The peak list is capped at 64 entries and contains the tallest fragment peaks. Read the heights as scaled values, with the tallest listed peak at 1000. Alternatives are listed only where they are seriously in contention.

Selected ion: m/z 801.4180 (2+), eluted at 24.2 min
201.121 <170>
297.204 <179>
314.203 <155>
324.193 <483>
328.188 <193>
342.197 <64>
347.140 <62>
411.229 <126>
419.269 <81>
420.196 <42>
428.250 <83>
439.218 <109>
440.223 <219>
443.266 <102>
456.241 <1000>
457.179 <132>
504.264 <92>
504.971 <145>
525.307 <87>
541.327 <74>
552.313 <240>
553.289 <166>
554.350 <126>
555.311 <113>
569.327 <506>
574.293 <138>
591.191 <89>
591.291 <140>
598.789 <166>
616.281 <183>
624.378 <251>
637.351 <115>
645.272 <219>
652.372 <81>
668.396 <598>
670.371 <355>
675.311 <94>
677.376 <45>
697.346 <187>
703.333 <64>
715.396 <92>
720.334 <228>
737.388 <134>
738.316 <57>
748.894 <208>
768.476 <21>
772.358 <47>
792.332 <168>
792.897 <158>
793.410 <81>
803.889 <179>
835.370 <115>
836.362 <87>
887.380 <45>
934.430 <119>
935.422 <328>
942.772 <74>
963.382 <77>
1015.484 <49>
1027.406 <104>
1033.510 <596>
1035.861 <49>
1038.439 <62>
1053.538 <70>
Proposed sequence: DLLNLVVDESEIDK, near certain
Mods: none | Precursor error: +1.2 ppm | Bond coverage: 8 of 13 | Organism: Saccharomyces cerevisiae | Order taken from the database: D1-L3, E11-K14
Ion assignments: b4+ 456.241, b6+ 668.396, y9+ 1033.510, b5+ 569.327, b3-H2O+ 324.193, b5-NH3+ 552.313, y6+ 720.334, a2+ 201.121, precursor-NH3++ 792.897, a3+ 314.203, y5+ 591.291, y8+ 934.430, y7+ 835.370, b4-NH3+ 439.218, y4+ 504.264, a4+ 428.250, b3+ 342.197, y9-H2O+ 1015.484

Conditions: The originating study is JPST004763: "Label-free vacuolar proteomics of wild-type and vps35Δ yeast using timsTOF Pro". The origin of the sample is Saccharomyces cerevisiae. Sample conditions: strain: BY4741; material: isolated vacuoles; genotype: vps35 deletion; time: stationary phase. Peptides were generated by digestion with trypsin. Recorded on timsTOF Pro.